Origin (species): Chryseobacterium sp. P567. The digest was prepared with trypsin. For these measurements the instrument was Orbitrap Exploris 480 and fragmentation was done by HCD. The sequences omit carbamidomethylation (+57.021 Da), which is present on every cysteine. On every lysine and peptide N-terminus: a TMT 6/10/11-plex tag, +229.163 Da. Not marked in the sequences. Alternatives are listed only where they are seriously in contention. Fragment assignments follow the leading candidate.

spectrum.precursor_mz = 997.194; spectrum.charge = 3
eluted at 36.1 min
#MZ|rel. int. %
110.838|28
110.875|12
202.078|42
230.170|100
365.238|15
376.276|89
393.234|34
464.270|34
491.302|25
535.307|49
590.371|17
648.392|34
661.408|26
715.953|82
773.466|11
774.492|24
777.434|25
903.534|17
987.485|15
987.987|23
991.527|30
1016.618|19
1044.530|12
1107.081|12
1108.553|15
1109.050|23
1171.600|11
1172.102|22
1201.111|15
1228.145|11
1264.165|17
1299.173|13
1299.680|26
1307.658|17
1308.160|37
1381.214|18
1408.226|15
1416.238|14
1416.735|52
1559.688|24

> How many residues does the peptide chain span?
Residues: 20.

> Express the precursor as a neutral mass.
From (m/z − 1.00728) × 3 we get 2988.560 Da.

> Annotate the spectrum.
230.170	tag ion
365.238	a1
376.276	y1
393.234	b1
464.270	b2
491.302	y2
535.307	b3
590.371	y3
648.392	b4
661.408	y4
715.953	y9++
773.466	y10++
774.492	y5
777.434	b5
903.534	y6
987.485	b13++
987.987	b13++ isotope
991.527	parent-NH3+++
1016.618	y7
1107.081	y15++
1108.553	b15++
1109.050	b15++ isotope
1171.600	y16++
1172.102	y16++ isotope
1228.145	y17++
1299.173	y19++
1299.680	y19++ isotope
1307.658	b19++
1308.160	b19++ isotope
1559.688	b11

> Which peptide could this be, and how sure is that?
1. YAAIECSYQEDGKLELAVDK: secure

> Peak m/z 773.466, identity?
Ion y10++ is the peak at m/z 773.466: the last 10 residues (DGKLELAVDK), charge 2+.

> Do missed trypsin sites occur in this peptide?
missed=1; after K13.

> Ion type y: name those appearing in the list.
y1, y2, y3, y4, y5, y6, y7, y9, y10, y15, y16, y17 and y19.